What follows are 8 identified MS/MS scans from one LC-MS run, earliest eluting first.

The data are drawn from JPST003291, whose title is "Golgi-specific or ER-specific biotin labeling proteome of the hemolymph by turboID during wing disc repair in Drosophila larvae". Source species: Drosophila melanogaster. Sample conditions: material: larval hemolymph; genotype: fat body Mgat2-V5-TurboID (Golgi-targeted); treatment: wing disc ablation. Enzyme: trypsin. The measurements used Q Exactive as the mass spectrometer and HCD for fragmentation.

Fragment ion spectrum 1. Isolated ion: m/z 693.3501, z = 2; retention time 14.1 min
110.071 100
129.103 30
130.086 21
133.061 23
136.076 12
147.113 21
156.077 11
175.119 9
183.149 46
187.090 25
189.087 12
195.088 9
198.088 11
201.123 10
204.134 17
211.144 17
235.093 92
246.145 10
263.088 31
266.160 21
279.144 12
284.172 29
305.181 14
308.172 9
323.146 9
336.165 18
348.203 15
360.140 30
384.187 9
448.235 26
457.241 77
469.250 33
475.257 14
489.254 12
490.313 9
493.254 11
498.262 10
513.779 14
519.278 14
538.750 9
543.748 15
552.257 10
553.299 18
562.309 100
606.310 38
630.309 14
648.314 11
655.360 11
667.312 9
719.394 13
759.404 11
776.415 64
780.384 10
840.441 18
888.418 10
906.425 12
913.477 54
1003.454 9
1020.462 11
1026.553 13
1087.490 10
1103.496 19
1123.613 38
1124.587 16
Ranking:
* C[+45.9877]LPIHGLHGQHK (90%)
Identified fragments: 110.071 (H immonium), 129.103 (y1-18), 130.086 (y1-17), 147.113 (y1), 183.149 (int LP-28), 195.088 (int HG), 211.144 (int LP), 235.093 (a2), 263.088 (b2), 266.160 (y2-18), 284.172 (y2), 308.172 (int IHG), 323.146 (int HGQ), 348.203 (int PIH), 360.140 (b3), 457.241 (y8(2+)), 469.250 (y4), 513.779 (y9(2+)), 562.309 (y10(2+)), 606.310 (y5), 667.312 (b6), 719.394 (y6), 776.415 (y7), 780.384 (b7), 913.477 (y8), 1026.553 (y9), 1123.613 (y10)

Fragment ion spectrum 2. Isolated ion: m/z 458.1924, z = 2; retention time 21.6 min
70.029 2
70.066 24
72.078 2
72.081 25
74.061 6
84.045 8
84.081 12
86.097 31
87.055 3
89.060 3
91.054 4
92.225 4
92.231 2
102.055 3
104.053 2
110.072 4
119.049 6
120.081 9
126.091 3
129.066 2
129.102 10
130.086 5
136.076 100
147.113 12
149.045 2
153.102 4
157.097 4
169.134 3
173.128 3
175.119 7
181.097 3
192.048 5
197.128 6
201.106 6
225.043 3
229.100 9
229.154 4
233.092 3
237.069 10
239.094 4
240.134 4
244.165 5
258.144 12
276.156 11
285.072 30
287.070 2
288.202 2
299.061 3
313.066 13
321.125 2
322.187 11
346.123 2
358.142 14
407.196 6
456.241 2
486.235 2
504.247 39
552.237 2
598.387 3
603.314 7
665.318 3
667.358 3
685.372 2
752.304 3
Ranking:
* YC[+45.9877]VPMEK (90%)
Identified fragments: 70.066 (P immonium), 72.081 (V immonium), 84.045 (E-18 immonium), 84.081 (K-17 immonium), 102.055 (E immonium), 104.053 (M immonium), 129.102 (y1-18), 130.086 (y1-17), 136.076 (Y immonium), 147.113 (y1), 169.134 (int VP-28), 197.128 (int VP), 201.106 (int PM-28), 229.100 (int PM), 258.144 (y2-18), 276.156 (y2), 285.072 (a2), 313.066 (b2), 346.123 (int C[+45.9877]VP), 358.142 (int PME), 407.196 (y3), 486.235 (y4-18), 504.247 (y4), 603.314 (y5), 752.304 (y6)

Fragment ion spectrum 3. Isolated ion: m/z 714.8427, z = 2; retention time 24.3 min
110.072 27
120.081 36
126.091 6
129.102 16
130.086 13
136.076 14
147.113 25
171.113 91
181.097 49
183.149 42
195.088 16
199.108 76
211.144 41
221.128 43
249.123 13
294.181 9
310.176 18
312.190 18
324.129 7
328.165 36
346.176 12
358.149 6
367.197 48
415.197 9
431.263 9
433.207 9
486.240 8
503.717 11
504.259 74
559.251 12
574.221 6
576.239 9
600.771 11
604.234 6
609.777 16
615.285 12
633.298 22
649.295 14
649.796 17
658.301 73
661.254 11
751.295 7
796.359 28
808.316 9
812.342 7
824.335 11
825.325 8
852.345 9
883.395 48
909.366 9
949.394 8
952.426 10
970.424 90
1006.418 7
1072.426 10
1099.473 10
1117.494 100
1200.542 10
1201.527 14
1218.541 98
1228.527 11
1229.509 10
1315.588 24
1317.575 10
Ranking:
* IPTFSSYEHGYK (99%)
Calculated mass: 1427.6721 Da | Error: -0.9 ppm | Intensity explained: 85% | Bonds covered: 11 of 11 | Residues the ladder does not order: none
Identified fragments: 110.072 (H immonium), 120.081 (F immonium), 129.102 (y1-18), 130.086 (y1-17), 136.076 (Y immonium), 147.113 (y1), 171.113 (int PT-28), 181.097 (int PT-18), 183.149 (a2), 195.088 (int HG), 199.108 (int PT), 211.144 (b2), 221.128 (int TF-28), 249.123 (int TF), 294.181 (b3-18), 310.176 (y2), 312.190 (b3), 324.129 (int EHG), 328.165 (int PTF-18), 346.176 (int PTF), 358.149 (int HGY), 367.197 (y3), 433.207 (int PTFS), 504.259 (y4), 559.251 (y9(2+)), 600.771 (y10-18(2+)), 609.777 (y10(2+)), 615.285 (y5-18), 633.298 (y5), 649.295 (y11-18(2+)), 649.796 (y11-18(2+)+i), 658.301 (y11(2+)), 796.359 (y6), 883.395 (y7), 970.424 (y8), 1117.494 (y9), 1200.542 (y10-18), 1218.541 (y10), 1315.588 (y11)

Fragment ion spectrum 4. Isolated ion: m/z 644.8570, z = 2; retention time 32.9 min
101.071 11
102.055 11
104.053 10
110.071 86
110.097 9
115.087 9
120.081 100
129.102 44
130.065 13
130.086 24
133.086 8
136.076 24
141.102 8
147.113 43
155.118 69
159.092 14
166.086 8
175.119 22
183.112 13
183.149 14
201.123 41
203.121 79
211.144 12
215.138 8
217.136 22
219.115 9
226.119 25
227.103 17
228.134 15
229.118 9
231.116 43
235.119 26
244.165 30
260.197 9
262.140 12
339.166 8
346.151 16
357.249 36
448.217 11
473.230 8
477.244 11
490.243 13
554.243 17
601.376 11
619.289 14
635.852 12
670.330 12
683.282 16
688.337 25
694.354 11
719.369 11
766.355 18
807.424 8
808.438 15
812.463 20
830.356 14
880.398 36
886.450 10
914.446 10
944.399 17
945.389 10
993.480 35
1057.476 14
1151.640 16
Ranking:
* HPELPNPFPLK (99%)
Calculated mass: 1287.6976 Da | Error: +1.5 ppm | Intensity explained: 38% | Bonds covered: 7 of 10 | Residues the ladder does not order: E3-L4, P5-N6, P7-F8
Identified fragments: 102.055 (E immonium), 110.071 (H immonium), 120.081 (F immonium), 129.102 (y1-18), 130.086 (y1-17), 147.113 (y1), 235.119 (b2), 260.197 (y2), 346.151 (b3-18), 357.249 (y3), 477.244 (b4), 601.376 (y5), 635.852 (precursor-18(2+)), 670.330 (b6-18), 688.337 (b6), 812.463 (y7), 914.446 (b8-18), 1151.640 (y10)

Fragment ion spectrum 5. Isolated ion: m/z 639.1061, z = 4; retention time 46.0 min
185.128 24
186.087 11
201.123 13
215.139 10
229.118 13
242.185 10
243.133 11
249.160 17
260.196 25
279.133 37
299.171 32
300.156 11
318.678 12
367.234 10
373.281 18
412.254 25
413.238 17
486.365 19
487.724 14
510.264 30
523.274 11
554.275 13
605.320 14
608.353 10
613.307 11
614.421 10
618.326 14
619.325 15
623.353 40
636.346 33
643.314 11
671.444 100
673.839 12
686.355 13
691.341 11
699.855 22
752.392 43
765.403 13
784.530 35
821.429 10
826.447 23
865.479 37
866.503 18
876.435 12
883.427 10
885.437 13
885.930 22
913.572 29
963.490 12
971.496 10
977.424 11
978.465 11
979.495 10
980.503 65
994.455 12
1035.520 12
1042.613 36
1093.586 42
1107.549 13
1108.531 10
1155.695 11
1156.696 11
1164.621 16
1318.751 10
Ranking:
* LKQEHIDNEKYIEELGQLLIK (99%)
Calculated mass: 2552.3850 Da | Error: +4.0 ppm | Intensity explained: 45% | Bonds covered: 13 of 20 | Residues the ladder does not order: L1-K2, Q3-H5, I6-E9, I20-K21
Identified fragments: 242.185 (b2), 260.196 (y2), 299.171 (int LGQ), 300.156 (int ELG), 318.678 (b5(2+)), 373.281 (y3), 412.254 (int LGQL), 486.365 (y4), 554.275 (b9(2+)), 608.353 (a5), 614.421 (y5), 618.326 (b10(2+)), 619.325 (b5-17), 636.346 (b5), 671.444 (y6), 691.341 (b11-17(2+)), 699.855 (b11(2+)), 765.403 (b19(3+)), 784.530 (y7), 876.435 (b14-18(2+)), 885.437 (b14(2+)), 913.572 (y8), 1042.613 (y9), 1107.549 (b9), 1155.695 (y10), 1156.696 (y10+i), 1318.751 (y11)

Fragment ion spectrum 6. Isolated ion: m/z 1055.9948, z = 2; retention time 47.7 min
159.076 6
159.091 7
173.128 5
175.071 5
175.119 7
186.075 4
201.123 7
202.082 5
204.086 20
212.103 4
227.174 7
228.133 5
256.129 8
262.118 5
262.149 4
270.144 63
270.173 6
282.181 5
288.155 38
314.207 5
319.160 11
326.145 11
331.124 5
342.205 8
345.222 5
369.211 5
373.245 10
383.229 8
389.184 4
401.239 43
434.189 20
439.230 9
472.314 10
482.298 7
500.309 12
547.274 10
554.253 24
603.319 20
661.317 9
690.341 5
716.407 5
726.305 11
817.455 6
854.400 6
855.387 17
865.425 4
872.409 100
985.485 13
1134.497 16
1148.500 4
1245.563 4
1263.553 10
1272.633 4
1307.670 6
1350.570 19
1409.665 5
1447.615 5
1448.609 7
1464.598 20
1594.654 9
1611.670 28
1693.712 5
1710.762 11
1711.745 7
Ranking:
* SSLLVFNSEC[+45.9877]LPNNIDGDK (90%)
Identified fragments: 173.128 (int SL-28), 175.071 (b2), 201.123 (int SL), 202.082 (int NS), 212.103 (int PN), 227.174 (int LL), 228.133 (int NI), 262.118 (int FN), 270.144 (b3-18), 288.155 (b3), 314.207 (int SLL), 319.160 (y3), 326.145 (int PNN), 331.124 (int NSE), 373.245 (a4), 383.229 (b4-18), 401.239 (b4), 434.189 (y4), 439.230 (int LPNN), 472.314 (a5), 482.298 (b5-18), 500.309 (b5), 547.274 (y5), 661.317 (y6), 854.400 (y8-18), 855.387 (y8-17), 872.409 (y8), 985.485 (y9), 1134.497 (y10), 1263.553 (y11), 1350.570 (y12), 1464.598 (y13), 1594.654 (y14-17), 1611.670 (y14), 1693.712 (y15-17), 1710.762 (y15)

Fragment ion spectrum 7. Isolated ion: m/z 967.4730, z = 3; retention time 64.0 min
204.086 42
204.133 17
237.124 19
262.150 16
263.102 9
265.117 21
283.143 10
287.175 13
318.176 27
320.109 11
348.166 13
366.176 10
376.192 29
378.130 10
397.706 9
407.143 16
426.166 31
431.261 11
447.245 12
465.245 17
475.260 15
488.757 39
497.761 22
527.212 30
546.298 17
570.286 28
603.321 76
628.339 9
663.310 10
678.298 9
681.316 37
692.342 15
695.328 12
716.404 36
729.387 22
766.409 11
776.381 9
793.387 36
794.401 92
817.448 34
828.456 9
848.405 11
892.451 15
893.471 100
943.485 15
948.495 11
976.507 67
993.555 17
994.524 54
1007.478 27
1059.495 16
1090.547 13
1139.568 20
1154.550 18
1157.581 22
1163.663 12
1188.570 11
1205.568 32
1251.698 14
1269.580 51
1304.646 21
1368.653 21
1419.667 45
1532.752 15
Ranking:
* HVEVSELVTYFDLVDFDVTNM(ox)LNGK (99%)
Calculated mass: 2899.3950 Da | Error: +0.8 ppm | Intensity explained: 70% | Bonds covered: 19 of 24 | Residues the ladder does not order: H1-E3, S5-E6, N20-M21, G24-K25
Identified fragments: 204.133 (y2), 237.124 (int TY-28), 263.102 (int FD), 265.117 (int TY), 318.176 (y3), 348.166 (b3-18), 366.176 (b3), 378.130 (int DFD), 397.706 (b7(2+)), 426.166 (int YFD), 431.261 (y4), 447.245 (b8(2+)), 465.245 (b4), 488.757 (b9-18(2+)), 497.761 (b9(2+)), 527.212 (int TYFD), 570.286 (b10-18(2+)), 628.339 (y6-64), 663.310 (b6-18), 681.316 (b6), 692.342 (y6), 729.387 (y7-64), 766.409 (a7), 776.381 (b7-18), 793.387 (y7), 794.401 (b7), 828.456 (y8-64), 892.451 (y8), 893.471 (b8), 943.485 (y9-64), 976.507 (b9-18), 994.524 (b9), 1007.478 (y9), 1090.547 (y10-64), 1139.568 (b10-18), 1154.550 (y10), 1157.581 (b10), 1269.580 (y11), 1304.646 (b11), 1368.653 (y12), 1419.667 (b12), 1532.752 (b13)

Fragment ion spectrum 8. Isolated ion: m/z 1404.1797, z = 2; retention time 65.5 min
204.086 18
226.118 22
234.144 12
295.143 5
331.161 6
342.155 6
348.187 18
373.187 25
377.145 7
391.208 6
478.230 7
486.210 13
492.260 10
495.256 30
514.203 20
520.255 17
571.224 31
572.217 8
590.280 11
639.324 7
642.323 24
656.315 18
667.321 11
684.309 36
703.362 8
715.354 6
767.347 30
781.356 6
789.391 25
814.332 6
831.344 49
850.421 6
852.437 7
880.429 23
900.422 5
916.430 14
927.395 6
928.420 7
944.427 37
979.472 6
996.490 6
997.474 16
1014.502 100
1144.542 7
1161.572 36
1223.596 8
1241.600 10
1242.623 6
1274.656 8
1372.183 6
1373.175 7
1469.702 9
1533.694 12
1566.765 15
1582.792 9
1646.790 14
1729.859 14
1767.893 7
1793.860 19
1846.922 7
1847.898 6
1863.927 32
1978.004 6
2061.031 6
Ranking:
* NDFHGLM(ox)LPSIYEIFPQFFFNSK (99%)
Calculated mass: 2806.3465 Da | Error: -0.6 ppm | Intensity explained: 86% | Bonds covered: 15 of 22 | Residues the ladder does not order: N1-F3, P9-I11, Y12-E13, P16-Q17, S22-K23
Identified fragments: 226.118 (int PQ), 234.144 (y2), 295.143 (int FF), 331.161 (y3-17), 342.155 (int FHG), 348.187 (y3), 373.187 (int FPQ), 377.145 (b3), 478.230 (y4-17), 486.210 (a4), 495.256 (y4), 514.203 (b4), 520.255 (int FPQF), 571.224 (b5), 590.280 (int PSIYE), 642.323 (y5), 656.315 (a6), 667.321 (int PQFFF), 684.309 (b6), 703.362 (int PSIYEI), 767.347 (b13(2+)), 789.391 (y6), 831.344 (b7), 880.429 (b8-64), 900.422 (y7-17), 916.430 (a8), 927.395 (b8-17), 944.427 (b8), 996.490 (y8-18), 997.474 (y8-17), 1014.502 (y8), 1144.542 (y9-17), 1161.572 (y9), 1223.596 (b11-18), 1241.600 (b11), 1274.656 (y10), 1372.183 (precursor-64(2+)), 1469.702 (b13-64), 1533.694 (b13), 1566.765 (y12), 1582.792 (b14-64), 1646.790 (b14), 1729.859 (b15-64), 1793.860 (b15), 1863.927 (y15)